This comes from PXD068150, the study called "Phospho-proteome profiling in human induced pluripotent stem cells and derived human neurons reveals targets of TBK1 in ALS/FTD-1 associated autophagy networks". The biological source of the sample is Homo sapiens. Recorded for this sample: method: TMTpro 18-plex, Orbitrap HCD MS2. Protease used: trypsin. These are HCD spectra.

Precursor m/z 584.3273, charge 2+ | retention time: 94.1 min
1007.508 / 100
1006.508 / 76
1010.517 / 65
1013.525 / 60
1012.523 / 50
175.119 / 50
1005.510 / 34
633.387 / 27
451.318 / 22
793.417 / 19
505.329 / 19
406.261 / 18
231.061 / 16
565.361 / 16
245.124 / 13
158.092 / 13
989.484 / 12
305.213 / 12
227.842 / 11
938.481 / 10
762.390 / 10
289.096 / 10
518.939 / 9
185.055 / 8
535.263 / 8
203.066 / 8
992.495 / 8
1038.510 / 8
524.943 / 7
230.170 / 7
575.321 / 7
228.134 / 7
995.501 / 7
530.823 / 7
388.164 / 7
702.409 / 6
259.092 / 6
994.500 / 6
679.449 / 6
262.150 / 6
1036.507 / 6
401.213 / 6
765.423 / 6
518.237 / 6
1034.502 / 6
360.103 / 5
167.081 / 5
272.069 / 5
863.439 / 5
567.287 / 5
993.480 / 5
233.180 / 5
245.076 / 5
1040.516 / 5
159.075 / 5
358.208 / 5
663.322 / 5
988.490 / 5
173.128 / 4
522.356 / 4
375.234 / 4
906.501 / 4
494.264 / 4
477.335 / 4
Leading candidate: [TMTpro]-TVQC[Carbamidomethyl]LSR
Confidence: 99%
Modified residues: a TMTpro tag on the N-terminus and carbamidomethylation on C4
Theoretical neutral mass: 1166.6402 Da
Mass error: -0.2 ppm
Bond coverage: 6 of 6
Protein: Propionyl-CoA carboxylase alpha chain, mitochondrial (PCCA, P05165)
Location: 613-619
Residues the ladder does not order: none
Peak identities: 175.119 -> y1+, 262.150 -> y2+, 375.234 -> y3+, 535.263 -> y4+, 663.322 -> y5+, 762.390 -> y6+, 406.261 -> b1+, 505.329 -> b2+, 633.387 -> b3+, 793.417 -> b4+, 906.501 -> b5+, 158.092 -> y1-NH3+, 245.124 -> y2-NH3+, 358.208 -> y3-NH3+, 518.237 -> y4-NH3+, 477.335 -> a2+, 765.423 -> a4+, 575.321 -> precursor-H2O++, 388.164 -> int(VQC[Carbamidomethyl]), 305.213 -> intact tag